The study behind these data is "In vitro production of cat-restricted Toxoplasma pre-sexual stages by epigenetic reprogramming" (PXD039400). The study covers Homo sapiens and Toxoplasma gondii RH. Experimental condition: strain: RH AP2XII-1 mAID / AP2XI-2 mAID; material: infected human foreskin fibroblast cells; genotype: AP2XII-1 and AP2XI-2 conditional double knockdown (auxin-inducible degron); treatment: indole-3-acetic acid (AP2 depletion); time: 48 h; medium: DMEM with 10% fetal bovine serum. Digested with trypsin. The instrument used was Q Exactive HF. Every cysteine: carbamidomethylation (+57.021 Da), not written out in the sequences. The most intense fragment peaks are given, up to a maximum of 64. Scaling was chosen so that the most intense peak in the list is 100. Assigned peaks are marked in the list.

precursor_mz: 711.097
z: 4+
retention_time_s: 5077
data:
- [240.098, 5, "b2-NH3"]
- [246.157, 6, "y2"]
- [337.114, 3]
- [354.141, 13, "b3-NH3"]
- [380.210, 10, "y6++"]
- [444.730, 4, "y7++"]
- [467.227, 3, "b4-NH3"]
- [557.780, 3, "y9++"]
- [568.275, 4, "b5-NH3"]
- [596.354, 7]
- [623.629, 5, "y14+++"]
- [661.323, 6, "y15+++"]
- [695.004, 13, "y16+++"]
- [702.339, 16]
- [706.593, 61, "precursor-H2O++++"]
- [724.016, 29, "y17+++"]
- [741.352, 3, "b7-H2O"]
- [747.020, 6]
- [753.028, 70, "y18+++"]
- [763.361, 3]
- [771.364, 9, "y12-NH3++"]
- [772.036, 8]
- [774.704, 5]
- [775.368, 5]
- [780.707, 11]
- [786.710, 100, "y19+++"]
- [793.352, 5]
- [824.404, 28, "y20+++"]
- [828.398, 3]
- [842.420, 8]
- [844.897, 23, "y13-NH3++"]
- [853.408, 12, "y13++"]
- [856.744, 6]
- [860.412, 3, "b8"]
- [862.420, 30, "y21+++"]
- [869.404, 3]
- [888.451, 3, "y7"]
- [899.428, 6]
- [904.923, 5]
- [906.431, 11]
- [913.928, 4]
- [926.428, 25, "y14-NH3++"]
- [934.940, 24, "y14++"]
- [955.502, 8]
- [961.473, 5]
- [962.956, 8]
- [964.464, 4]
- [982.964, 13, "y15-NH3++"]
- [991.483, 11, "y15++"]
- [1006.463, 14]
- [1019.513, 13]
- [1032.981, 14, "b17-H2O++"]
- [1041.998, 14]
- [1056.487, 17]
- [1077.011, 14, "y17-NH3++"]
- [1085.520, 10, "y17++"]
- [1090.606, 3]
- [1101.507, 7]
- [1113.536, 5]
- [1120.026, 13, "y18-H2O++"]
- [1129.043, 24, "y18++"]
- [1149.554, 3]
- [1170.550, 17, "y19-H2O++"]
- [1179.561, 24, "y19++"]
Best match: QQNLTSSTLYFQCRPEEERVEAR, probability 99%
PTMs: only the fixed ones | Molecular formula: C119H189N37O42S | Monoisotopic mass: 2840.3512 Da | Cleavages seen: 13 of 22 | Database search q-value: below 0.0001 | Taxon: Toxoplasma gondii | Measured neutral mass: 2840.359 Da | Order not shown by the fragments: F11-R14, P15-E16, E18-E21, A22-R23